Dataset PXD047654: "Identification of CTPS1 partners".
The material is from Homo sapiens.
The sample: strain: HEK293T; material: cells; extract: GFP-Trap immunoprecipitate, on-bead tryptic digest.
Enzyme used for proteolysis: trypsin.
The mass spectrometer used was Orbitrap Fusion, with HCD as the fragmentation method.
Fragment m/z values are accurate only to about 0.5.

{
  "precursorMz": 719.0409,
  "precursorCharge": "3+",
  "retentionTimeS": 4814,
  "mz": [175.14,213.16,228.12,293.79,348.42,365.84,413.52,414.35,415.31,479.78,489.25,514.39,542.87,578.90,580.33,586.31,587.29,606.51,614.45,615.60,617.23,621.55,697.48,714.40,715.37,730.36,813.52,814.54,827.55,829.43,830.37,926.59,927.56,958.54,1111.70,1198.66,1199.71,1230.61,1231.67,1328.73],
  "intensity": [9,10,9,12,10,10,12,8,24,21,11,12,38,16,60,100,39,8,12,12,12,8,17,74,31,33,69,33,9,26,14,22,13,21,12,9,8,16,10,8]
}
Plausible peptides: unknown